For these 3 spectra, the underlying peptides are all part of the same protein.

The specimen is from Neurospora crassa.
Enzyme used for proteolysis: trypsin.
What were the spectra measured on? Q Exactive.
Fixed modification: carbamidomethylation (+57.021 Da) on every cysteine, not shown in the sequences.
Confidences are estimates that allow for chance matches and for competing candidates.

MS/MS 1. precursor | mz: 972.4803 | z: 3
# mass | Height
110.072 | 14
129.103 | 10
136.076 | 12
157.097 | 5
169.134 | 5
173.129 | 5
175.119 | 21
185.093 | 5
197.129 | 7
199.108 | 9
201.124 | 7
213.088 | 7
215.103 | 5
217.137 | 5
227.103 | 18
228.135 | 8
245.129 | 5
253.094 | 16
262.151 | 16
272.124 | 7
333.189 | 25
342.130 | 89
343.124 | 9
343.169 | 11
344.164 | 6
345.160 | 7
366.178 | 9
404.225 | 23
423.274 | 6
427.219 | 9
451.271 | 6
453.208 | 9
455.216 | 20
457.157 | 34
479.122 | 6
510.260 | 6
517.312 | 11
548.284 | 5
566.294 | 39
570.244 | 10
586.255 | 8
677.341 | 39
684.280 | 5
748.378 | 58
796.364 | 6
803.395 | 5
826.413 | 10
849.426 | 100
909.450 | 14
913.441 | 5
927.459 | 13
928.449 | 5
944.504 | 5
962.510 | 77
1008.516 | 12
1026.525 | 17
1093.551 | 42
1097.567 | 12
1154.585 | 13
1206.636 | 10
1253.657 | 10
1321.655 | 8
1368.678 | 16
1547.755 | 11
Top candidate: LSLHDPYTVAGVDPEDLMLTACLAASR
Chance of being right: 0.99
Marked peaks:
  849.426 y(8)
  342.130 internal DPE
  962.510 y(9)
  748.378 y(7)
  1093.551 y(10)
  677.341 y(6)
  566.294 b(5)
  457.157 internal DPED
  333.189 y(3)
  404.225 y(4)
  175.119 y(1)
  455.216 internal PEDL
  227.103 internal PE
  1026.525 b(9)
  262.151 y(2)
  1368.678 b(13)
  253.094 internal HD
  909.450 b(8)-H2O
  110.072 immonium H
  927.459 b(8)
  1154.585 b(11)
  1097.567 b(10)
  1008.516 b(9)-H2O
  136.076 immonium Y
  1547.755 y(14)
  517.312 y(5)
  826.413 b(7)
  129.103 internal GV-CO
  1253.657 b(12)
  1206.636 y(11)
  199.108 internal PE-CO
  366.178 y(7)-NH3^2
  453.208 internal SLHD
  1321.655 y(12)
  586.255 internal PEDLM
  228.135 internal VAG
  213.088 internal DP
  272.124 internal GVD
  201.124 b(2)
  345.160 internal ACL
  451.271 b(4)
  423.274 a(4)
  944.504 y(9)-H2O
  173.129 a(2)
  548.284 b(5)-H2O
  185.093 internal DP-CO
  157.097 internal GV
  215.103 internal VD

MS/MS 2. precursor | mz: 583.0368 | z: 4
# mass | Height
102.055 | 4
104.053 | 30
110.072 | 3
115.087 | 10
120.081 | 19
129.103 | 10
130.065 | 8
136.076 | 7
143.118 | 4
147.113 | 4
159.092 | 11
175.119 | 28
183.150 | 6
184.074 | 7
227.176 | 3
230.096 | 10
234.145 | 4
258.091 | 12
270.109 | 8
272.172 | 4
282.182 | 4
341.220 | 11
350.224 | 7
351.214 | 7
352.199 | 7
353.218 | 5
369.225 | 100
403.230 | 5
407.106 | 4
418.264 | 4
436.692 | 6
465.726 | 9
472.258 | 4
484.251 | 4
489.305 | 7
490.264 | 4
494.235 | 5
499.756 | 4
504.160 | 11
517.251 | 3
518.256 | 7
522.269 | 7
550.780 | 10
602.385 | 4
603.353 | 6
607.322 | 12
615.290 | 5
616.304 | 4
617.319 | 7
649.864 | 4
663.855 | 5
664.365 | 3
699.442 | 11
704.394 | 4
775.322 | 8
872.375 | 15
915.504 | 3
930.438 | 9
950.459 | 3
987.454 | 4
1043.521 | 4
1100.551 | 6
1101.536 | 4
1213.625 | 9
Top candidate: KRGEGSWEILGIMPCMDPPR
Chance of being right: 0.98
Marked peaks:
  369.225 y(3)
  104.053 immonium M
  175.119 y(1)
  872.375 y(7)
  607.322 b(11)^2
  258.091 internal PC
  504.160 internal PCMD
  159.092 immonium W
  230.096 internal PC-CO
  930.438 b(8)
  465.726 b(8)^2
  1213.625 b(11)
  775.322 y(6)
  522.269 b(9)^2
  352.199 y(3)-NH3
  351.214 y(3)-H2O
  436.692 y(7)^2
  615.290 y(5)
  663.855 b(12)^2
  1043.521 b(9)
  272.172 y(2)
  407.106 internal CMD
  102.055 immonium E
  484.251 y(4)
  227.176 internal IL

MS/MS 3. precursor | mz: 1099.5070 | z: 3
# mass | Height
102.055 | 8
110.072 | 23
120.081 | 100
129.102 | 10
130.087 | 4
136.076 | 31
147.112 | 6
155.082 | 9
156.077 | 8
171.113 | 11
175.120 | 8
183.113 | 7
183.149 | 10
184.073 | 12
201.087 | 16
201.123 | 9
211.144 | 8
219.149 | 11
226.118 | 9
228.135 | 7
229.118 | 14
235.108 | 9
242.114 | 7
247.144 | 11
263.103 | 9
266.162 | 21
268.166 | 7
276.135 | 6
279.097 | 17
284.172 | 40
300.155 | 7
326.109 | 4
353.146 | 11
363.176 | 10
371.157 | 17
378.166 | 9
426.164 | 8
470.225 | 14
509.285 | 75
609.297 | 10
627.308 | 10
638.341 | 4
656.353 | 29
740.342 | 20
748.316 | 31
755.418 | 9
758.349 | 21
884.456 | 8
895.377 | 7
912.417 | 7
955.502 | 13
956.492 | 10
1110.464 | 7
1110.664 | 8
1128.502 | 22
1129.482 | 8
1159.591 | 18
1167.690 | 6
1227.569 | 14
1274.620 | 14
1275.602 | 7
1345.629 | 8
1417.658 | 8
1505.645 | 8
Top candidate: LGLGGGGDMPGSEVYDFVEAADGFAEVFPQHK
Chance of being right: 0.99
Marked peaks:
  120.081 immonium F
  509.285 y(4)
  284.172 y(2)
  136.076 immonium Y
  656.353 y(5)
  110.072 immonium H
  1128.502 b(13)
  758.349 b(9)
  266.162 y(2)-H2O
  740.342 b(9)-H2O
  1159.591 y(10)
  371.157 internal PGSE
  279.097 internal YD
  201.087 internal EA
  470.225 internal PGSEV
  229.118 internal EV
  1227.569 b(14)
  1274.620 y(11)
  955.502 y(8)
  171.113 b(2)
  219.149 internal FV-CO
  247.144 internal FV
  129.102 y(1)-H2O
  627.308 b(8)
  363.176 internal PQH
  609.297 b(8)-H2O
  155.082 internal PG
  755.418 y(6)
  201.123 internal EV-CO
  263.103 internal DF
  235.108 internal DF-CO
  378.166 internal VYD
  226.118 internal PQ
  884.456 y(7)
  426.164 internal YDF
  1505.645 b(16)
  102.055 immonium E
  228.135 internal GLG
  300.155 internal VEA
  912.417 b(11)
  242.114 internal PGS
  276.135 internal GFA
  147.112 y(1)
  130.087 y(1)-NH3

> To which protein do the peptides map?
Plasma membrane ATPase (pma-1, P07038).

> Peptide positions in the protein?
LSLHDPYTVAGVDPEDLMLTACLAASR (388-414), KRGEGSWEILGIMPCMDPPR (518-537), LGLGGGGDMPGSEVYDFVEAADGFAEVFPQHK (584-615).

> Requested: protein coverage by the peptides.
The sequence coverage is 79 of 920 residues, equal to 9%.